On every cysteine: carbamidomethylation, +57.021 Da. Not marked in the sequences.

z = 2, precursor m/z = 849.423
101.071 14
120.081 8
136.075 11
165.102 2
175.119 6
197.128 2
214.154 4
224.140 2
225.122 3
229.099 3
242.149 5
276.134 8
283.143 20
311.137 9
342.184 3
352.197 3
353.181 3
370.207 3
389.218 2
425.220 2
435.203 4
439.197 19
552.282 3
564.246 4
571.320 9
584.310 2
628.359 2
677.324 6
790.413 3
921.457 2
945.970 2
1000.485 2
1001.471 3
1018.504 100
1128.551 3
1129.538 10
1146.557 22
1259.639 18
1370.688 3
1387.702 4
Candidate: YFQLQPMLLEMER
Confidence in the match: 0.99
Next best: -
Elemental formula: C77H120N18O21S2 | Calculated mass: 1696.8317 Da | Cleavages seen: 10 of 12 | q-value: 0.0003 | Observed mass: 1696.831 Da
Ion assignments: {"y8": 1018.504, "y9": 1146.557, "a2": 283.143, "b3": 439.197, "y10": 1259.639, "immonium Q": 101.071, "immonium Y": 136.075, "y9-NH3": 1129.538, "b2": 311.137, "immonium F": 120.081, "internal FQ": 276.134, "y1": 175.119, "y5": 677.324, "internal QL": 242.149, "y11": 1387.702, "y3": 435.203, "y4": 564.246, "internal QL-CO": 214.154, "y9-H2O": 1128.551, "b4": 552.282, "y8-NH3": 1001.471, "internal QLQ": 370.207, "internal PML": 342.184, "y11-NH3": 1370.688, "y6": 790.413, "internal PM": 229.099, "y8-H2O": 1000.485, "y7": 921.457, "internal FQL": 389.218, "internal PMLLE": 584.310}

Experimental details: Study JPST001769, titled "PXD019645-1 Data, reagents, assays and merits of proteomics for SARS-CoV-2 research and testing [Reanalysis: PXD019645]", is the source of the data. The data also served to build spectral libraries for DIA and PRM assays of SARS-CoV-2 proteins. Enzymatic digestion was performed using trypsin. What were the spectra measured on? Orbitrap Fusion Lumos.